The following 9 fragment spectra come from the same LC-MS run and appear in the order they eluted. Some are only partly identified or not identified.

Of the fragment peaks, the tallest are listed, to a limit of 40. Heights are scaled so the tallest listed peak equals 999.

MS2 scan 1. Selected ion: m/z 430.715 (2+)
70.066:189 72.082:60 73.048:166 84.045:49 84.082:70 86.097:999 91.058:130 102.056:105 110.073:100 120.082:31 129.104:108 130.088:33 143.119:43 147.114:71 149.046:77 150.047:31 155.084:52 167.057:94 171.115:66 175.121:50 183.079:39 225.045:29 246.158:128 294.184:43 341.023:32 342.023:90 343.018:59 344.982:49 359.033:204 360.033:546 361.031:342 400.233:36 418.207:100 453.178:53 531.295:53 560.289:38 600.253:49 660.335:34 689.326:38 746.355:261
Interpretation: EAELGDAR [0.85]
Modified residues: none
Organism: Homo sapiens
Termini: one end was not made by the enzyme
Fragment ions:
70.066 189 ?
72.082 60 ?
73.048 166 ?
84.045 49 imm(E-H2O)
84.082 70 ?
86.097 999 imm(L/I)
91.058 130 ?
102.056 105 a1
110.073 100 ?
120.082 31 ?
129.104 108 ?
130.088 33 ?
143.119 43 ?
147.114 71 ?
149.046 77 ?
150.047 31 ?
155.084 52 ?
167.057 94 ?
171.115 66 ?
175.121 50 y1
183.079 39 b2-H2O
225.045 29 ?
246.158 128 y2
294.184 43 ?
341.023 32 ?
342.023 90 ?
343.018 59 ?
344.982 49 ?
359.033 204 ?
360.033 546 ?
361.031 342 ?
400.233 36 ?
418.207 100 y4
453.178 53 ?
531.295 53 y5
560.289 38 ?
600.253 49 ?
660.335 34 y6
689.326 38 ?
746.355 261 ?

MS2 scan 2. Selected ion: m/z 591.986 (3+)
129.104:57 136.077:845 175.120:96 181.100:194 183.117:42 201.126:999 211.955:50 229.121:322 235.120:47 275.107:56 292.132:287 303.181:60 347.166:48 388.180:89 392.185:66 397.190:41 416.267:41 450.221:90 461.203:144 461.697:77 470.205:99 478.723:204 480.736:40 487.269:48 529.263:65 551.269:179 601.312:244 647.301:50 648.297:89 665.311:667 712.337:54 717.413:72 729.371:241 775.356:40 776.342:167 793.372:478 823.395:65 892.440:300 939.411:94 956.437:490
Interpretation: RPIVNHPHYEDAGLR [0.65]
Fragment ions:
129.104 57 ?
136.077 845 imm(Y)
175.120 96 y1
181.100 194 ?
183.117 42 ?
201.126 999 ?
211.955 50 ?
229.121 322 ?
235.120 47 ?
275.107 56 ?
292.132 287 ?
303.181 60 ?
347.166 48 ?
388.180 89 ?
392.185 66 ?
397.190 41 ?
416.267 41 y4
450.221 90 ?
461.203 144 ?
461.697 77 ?
470.205 99 ?
478.723 204 ?
480.736 40 y8++
487.269 48 ?
529.263 65 y9++
551.269 179 ?
601.312 244 ?
647.301 50 ?
648.297 89 ?
665.311 667 ?
712.337 54 ?
717.413 72 b6
729.371 241 ?
775.356 40 ?
776.342 167 ?
793.372 478 ?
823.395 65 y7
892.440 300 ?
939.411 94 ?
956.437 490 ?

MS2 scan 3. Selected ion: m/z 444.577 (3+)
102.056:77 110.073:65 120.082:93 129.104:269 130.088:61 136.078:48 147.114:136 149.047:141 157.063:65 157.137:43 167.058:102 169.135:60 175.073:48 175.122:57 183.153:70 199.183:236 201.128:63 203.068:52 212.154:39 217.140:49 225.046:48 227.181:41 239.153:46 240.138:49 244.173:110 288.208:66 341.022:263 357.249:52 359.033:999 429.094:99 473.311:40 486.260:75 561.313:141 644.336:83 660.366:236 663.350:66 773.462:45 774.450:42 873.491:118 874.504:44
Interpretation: SDQKPLGSWSVK [0.80]
Fragment ions:
102.056 77 ?
110.073 65 ?
120.082 93 ?
129.104 269 y1-H2O
130.088 61 y1-NH3
136.078 48 ?
147.114 136 y1
149.047 141 ?
157.063 65 ?
157.137 43 ?
167.058 102 ?
169.135 60 ?
175.073 48 a2
175.122 57 ?
183.153 70 ?
199.183 236 ?
201.128 63 ?
203.068 52 b2
212.154 39 ?
217.140 49 ?
225.046 48 ?
227.181 41 ?
239.153 46 ?
240.138 49 ?
244.173 110 ?
288.208 66 ?
341.022 263 ?
357.249 52 ?
359.033 999 ?
429.094 99 ?
473.311 40 ?
486.260 75 ?
561.313 141 ?
644.336 83 ?
660.366 236 ?
663.350 66 y6
773.462 45 ?
774.450 42 ?
873.491 118 y8
874.504 44 ?

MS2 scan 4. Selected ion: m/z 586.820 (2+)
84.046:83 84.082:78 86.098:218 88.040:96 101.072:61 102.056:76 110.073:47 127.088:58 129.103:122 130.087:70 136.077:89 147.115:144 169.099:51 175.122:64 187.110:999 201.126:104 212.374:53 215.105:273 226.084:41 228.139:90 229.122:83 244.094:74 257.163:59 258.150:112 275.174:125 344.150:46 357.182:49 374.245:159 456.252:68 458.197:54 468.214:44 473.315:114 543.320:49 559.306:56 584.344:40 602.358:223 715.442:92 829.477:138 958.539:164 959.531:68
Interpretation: DVENIEVVQK [0.99]
Modified residues: none
Organism: Homo sapiens
Termini: one end was not made by the enzyme
Fragment ions:
84.046 83 imm(E-H2O)
84.082 78 imm(K-NH3)
86.098 218 imm(L/I)
88.040 96 a1
101.072 61 imm(Q)
102.056 76 imm(E)
110.073 47 ?
127.088 58 ?
129.103 122 y1-H2O
130.087 70 y1-NH3
136.077 89 ?
147.115 144 y1
169.099 51 ?
175.122 64 ?
187.110 999 a2
201.126 104 int. VE-CO
212.374 53 ?
215.105 273 b2
226.084 41 int. EN-H2O
228.139 90 int. NI
229.122 83 int. VE
244.094 74 int. EN
257.163 59 y2-H2O
258.150 112 y2-NH3
275.174 125 y2
344.150 46 b3
357.182 49 int. ENI
374.245 159 y3
456.252 68 int. VENI
458.197 54 b4
468.214 44 ?
473.315 114 y4
543.320 49 ?
559.306 56 ?
584.344 40 y5-H2O
602.358 223 y5
715.442 92 y6
829.477 138 y7
958.539 164 y8
959.531 68 ?

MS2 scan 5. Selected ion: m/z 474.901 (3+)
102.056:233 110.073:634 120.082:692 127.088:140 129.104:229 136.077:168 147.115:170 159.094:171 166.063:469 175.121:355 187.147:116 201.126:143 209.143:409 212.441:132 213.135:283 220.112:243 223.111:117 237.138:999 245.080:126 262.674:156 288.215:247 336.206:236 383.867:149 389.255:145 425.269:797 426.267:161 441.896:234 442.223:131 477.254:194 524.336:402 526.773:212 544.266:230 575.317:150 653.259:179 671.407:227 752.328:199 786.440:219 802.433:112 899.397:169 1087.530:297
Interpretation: none found

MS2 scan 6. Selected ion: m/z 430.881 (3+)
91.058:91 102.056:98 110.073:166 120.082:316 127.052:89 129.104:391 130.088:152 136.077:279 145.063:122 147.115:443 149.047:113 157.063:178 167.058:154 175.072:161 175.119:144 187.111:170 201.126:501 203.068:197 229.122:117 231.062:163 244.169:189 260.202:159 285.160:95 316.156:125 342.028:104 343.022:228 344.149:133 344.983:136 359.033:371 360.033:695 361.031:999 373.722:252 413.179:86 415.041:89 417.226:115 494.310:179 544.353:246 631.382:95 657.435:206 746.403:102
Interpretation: DGGDLTHWVYK [0.50]
Fragment ions:
91.058 91 ?
102.056 98 ?
110.073 166 imm(H)
120.082 316 ?
127.052 89 ?
129.104 391 y1-H2O
130.088 152 y1-NH3
136.077 279 imm(Y)
145.063 122 a2
147.115 443 y1
149.047 113 ?
157.063 178 ?
167.058 154 ?
175.072 161 ?
175.119 144 ?
187.111 170 ?
201.126 501 ?
203.068 197 ?
229.122 117 ?
231.062 163 ?
244.169 189 ?
260.202 159 ?
285.160 95 ?
316.156 125 ?
342.028 104 ?
343.022 228 ?
344.149 133 ?
344.983 136 ?
359.033 371 ?
360.033 695 ?
361.031 999 ?
373.722 252 ?
413.179 86 ?
415.041 89 ?
417.226 115 y6++
494.310 179 ?
544.353 246 ?
631.382 95 ?
657.435 206 ?
746.403 102 ?

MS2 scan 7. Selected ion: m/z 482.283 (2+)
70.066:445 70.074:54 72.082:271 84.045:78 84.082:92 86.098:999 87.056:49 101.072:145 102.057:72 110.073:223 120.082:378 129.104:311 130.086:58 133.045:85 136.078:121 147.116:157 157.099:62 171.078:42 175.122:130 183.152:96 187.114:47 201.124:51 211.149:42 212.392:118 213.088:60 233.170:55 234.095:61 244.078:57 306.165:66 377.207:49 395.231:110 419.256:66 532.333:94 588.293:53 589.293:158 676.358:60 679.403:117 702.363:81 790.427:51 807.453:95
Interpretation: GVQFLLMR [0.80]
Fragment ions:
70.066 445 ?
70.074 54 ?
72.082 271 imm(V)
84.045 78 imm(Q-NH3)
84.082 92 ?
86.098 999 imm(L/I)
87.056 49 ?
101.072 145 imm(Q)
102.057 72 ?
110.073 223 ?
120.082 378 imm(F)
129.104 311 a2
130.086 58 ?
133.045 85 ?
136.078 121 ?
147.116 157 ?
157.099 62 b2
171.078 42 ?
175.122 130 y1
183.152 96 ?
187.114 47 ?
201.124 51 ?
211.149 42 ?
212.392 118 ?
213.088 60 ?
233.170 55 ?
234.095 61 ?
244.078 57 ?
306.165 66 y2
377.207 49 ?
395.231 110 ?
419.256 66 y3
532.333 94 y4
588.293 53 ?
589.293 158 ?
676.358 60 ?
679.403 117 y5
702.363 81 ?
790.427 51 y6-NH3
807.453 95 y6

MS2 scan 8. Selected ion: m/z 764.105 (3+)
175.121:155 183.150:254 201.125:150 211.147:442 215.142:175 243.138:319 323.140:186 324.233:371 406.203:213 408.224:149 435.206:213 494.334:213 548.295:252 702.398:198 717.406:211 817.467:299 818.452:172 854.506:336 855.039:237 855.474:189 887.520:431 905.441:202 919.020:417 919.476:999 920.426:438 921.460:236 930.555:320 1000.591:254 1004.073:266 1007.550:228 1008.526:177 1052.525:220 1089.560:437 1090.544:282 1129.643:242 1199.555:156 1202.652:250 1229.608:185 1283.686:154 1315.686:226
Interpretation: EGPGLESPRPNIILGLVIC[Carbamidomethyl]QK [0.90]
Modified residues: carbamidomethylation on C19
Organism: Homo sapiens
Termini: one end was not made by the enzyme
Fragment ions:
175.121 155 ?
183.150 254 ?
201.125 150 ?
211.147 442 ?
215.142 175 ?
243.138 319 ?
323.140 186 b4-H2O
324.233 371 ?
406.203 213 ?
408.224 149 ?
435.206 213 y3
494.334 213 ?
548.295 252 y4
702.398 198 ?
717.406 211 ?
817.467 299 y7
818.452 172 ?
854.506 336 y15++
855.039 237 ?
855.474 189 ?
887.520 431 ?
905.441 202 b9-H2O
919.020 417 y16++
919.476 999 ?
920.426 438 ?
921.460 236 ?
930.555 320 y8
1000.591 254 ?
1004.073 266 y18++
1007.550 228 ?
1008.526 177 ?
1052.525 220 ?
1089.560 437 ?
1090.544 282 ?
1129.643 242 ?
1199.555 156 ?
1202.652 250 ?
1229.608 185 b12-H2O
1283.686 154 ?
1315.686 226 ?

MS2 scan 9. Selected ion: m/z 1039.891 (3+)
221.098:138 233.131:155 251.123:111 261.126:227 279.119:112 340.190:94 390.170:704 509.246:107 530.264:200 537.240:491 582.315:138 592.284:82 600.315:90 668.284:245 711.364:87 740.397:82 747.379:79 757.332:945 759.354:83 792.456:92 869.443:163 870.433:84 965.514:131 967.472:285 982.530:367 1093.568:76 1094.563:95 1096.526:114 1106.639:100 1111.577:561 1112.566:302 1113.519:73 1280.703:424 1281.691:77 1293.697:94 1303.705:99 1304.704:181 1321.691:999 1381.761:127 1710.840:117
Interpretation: none found

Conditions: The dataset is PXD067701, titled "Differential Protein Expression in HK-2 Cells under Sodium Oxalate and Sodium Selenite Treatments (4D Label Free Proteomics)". Taxon: Homo sapiens. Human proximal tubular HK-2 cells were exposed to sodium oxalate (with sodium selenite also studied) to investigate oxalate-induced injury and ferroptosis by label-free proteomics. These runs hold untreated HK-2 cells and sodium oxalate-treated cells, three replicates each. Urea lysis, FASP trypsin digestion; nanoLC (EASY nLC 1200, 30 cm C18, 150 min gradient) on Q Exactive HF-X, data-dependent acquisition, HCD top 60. Protein cleavage by trypsin. Peptides were fragmented with HCD.